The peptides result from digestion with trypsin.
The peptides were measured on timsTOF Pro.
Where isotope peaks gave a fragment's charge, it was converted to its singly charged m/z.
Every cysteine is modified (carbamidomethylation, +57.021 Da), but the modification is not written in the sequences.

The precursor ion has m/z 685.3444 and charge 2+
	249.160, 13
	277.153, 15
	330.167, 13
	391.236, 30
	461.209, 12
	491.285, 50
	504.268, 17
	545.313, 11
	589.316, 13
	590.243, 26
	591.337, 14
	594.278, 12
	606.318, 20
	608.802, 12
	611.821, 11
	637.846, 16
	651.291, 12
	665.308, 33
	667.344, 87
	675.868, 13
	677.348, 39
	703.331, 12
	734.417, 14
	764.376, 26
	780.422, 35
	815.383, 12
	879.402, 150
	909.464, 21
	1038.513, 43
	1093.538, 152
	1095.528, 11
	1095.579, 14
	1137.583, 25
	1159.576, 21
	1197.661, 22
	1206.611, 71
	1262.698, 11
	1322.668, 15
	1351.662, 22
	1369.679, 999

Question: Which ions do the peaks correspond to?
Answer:
y3 +PFK: 391.236
y5 +NC: 665.308
y6 +V: 764.376
y7 +D: 879.402
y8 +K[hydroxyisobutyryl]: 1093.538
y9 +L: 1206.611
b2 +YL: 277.153
b3 +K[hydroxyisobutyryl]: 491.285
b4 +D: 606.318
a2: 249.160
precursor: 1369.679

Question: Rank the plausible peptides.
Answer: YLK[hydroxyisobutyryl]DVNCPFK
Assignment confidence: 90%

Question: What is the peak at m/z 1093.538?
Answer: m/z 1093.538 is due to y8, that is, the last 8 residues (KDVNCPFK), charge 1+.

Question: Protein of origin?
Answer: RNA transcription, translation and transport factor protein (RTRAF, Q9CQE8), residues 63 to 72.

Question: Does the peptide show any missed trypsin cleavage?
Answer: The peptide contains none.

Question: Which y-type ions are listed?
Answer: y3, y5, y6, y7, y8 and y9.